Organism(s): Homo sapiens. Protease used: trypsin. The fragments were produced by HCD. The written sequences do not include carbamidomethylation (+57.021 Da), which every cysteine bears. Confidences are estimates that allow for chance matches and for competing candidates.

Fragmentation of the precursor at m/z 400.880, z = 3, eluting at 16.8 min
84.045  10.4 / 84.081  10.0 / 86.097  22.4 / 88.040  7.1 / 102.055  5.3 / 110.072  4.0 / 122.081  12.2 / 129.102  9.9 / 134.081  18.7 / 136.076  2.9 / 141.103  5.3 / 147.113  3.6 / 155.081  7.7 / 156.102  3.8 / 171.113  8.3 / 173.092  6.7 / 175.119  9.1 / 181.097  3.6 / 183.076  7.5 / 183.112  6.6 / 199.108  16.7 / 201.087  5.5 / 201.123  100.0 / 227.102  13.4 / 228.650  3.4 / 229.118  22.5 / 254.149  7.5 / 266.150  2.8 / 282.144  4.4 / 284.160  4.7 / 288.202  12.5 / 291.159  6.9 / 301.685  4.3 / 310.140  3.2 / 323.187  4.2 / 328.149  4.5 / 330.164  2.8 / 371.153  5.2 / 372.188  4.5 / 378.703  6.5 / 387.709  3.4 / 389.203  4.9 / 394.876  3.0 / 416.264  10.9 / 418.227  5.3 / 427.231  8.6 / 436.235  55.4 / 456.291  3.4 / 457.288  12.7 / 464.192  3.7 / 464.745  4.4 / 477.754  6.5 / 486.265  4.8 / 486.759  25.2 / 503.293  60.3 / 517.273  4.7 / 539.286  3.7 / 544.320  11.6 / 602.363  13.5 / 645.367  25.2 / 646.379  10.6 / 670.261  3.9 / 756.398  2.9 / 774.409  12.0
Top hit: DLTPETSGPRK
Probability correct: 99%
Not ruled out: none
Bond coverage: 7 of 10
Protein: Zinc finger protein 423 (ZNF423, Q2M1K9)
Taxon: Homo sapiens
Precursor neutral mass: 1199.618 Da
Order not fixed by the main ion series: D1-L2, G8-R10
Fragment ions: 147.11 [y1] | 457.29 [y4] | 544.32 [y5] | 645.37 [y6] | 323.19 [y6++] | 774.41 [y7] | 387.71 [y7++] | 436.24 [y8++] | 291.16 [y8+++] | 486.76 [y9++] | 229.12 [b2] | 330.16 [b3] | 129.10 [y1-H2O] | 756.40 [y7-H2O] | 378.70 [y7-H2O++] | 427.23 [y8-H2O++] | 477.75 [y9-H2O++] | 88.04 [a1] | 201.12 [a2] | 394.88 [prec-H2O+++] | 155.08 [internal GP] | 171.11 [internal TP-CO] | 181.10 [internal TP-H2O] | 199.11 [internal TP] | 227.10 [internal PE] | 310.14 [internal TPE-H2O] | 328.15 [internal TPE] | 84.05 [immonium E-H2O] | 84.08 [immonium K-NH3] | 86.10 [immonium L/I] | 102.06 [immonium E]